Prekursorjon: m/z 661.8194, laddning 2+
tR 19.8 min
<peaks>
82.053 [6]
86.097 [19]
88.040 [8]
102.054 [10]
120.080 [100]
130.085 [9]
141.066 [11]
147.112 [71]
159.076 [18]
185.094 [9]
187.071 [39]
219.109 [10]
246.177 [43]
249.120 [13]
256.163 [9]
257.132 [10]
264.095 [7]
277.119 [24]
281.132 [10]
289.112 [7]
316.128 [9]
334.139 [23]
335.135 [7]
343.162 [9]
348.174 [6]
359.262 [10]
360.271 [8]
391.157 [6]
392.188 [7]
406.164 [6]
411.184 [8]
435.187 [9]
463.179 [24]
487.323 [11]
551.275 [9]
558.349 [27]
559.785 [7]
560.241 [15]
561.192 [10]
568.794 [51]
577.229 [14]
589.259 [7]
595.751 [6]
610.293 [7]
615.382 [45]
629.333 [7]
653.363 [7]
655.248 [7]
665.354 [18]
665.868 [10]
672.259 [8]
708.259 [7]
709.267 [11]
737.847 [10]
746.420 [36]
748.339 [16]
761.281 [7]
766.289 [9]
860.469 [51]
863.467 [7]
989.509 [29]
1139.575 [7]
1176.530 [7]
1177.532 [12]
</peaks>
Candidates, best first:
  DAFENMGAQLVK: 99%
Mods: none | Calculated monoisotopic mass: 1321.6336 Da | Mass error: -7.1 ppm | Explained intensity: 65% | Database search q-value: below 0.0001 | Neutral mass: 1321.624 Da | Order not fixed by the main ion series: D1-A2, G7-A8
Annotation:
imm. L/I: 86.10
a1: 88.04
imm. E: 102.05
imm. F: 120.08
y1-NH3: 130.09
y1: 147.11
a2: 159.08
b2: 187.07
y2: 246.18
FE internal: 277.12
b3-H2O: 316.13
b3: 334.14
y3: 359.26
FEN internal: 391.16
a4: 435.19
b4: 463.18
y4: 487.32
y10-H2O^2+: 559.79
y10^2+: 568.79
b5: 577.23
y6: 615.38
b6: 708.26
y7: 746.42
y8: 860.47
y9: 989.51
b11: 1176.53

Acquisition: This sample is of Pseudomonas putida KT2440 origin. Pseudomonas putida KT2440 was grown on a lignin-derived liquor from sorghum biomass (BCD liquor) and on a model aromatic compound to compare global protein responses. Proteomics of cell pellets was compared across culture conditions and growth times. Experimental condition: strain: KT2440; material: cell pellet; time: 10 hours. Proteolytic enzyme: trypsin. The mass spectrometer was 6550 iFunnel Q-TOF LC/MS.